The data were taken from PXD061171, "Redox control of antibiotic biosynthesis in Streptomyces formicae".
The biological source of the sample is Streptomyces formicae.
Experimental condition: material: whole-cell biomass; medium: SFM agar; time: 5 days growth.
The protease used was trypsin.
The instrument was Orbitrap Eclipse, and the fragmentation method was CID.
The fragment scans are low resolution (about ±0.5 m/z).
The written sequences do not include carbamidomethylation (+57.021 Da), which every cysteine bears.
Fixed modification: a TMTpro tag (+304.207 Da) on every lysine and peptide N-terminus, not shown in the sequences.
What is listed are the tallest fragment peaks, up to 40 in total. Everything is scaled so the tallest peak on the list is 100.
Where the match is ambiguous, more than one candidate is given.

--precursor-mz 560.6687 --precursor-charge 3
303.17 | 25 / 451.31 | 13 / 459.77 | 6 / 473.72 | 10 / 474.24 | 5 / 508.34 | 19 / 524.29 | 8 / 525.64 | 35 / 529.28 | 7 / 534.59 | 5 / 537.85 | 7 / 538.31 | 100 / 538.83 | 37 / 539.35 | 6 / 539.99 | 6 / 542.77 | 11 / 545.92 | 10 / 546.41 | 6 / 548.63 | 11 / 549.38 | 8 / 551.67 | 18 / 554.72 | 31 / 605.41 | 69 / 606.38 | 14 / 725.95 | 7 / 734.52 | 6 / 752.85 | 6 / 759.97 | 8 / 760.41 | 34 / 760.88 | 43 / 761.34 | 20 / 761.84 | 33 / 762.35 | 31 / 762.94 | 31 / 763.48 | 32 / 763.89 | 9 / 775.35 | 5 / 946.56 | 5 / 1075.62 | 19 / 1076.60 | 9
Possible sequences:
- RDLGTVEPGK (75%)
Measured neutral mass: 1678.984 Da
Ions assigned: 303.17 is y3^2; 451.31 is y1; 473.72 is b6^2; 508.34 is y2; 529.28 is b7-H2O^2; 538.31 is b7^2; 554.72 is precursor-H2O^3; 605.41 is y3; 606.38 is y3 M+1; 734.52 is y4; 946.56 is b6; 1075.62 is b7; 1076.60 is b7 M+1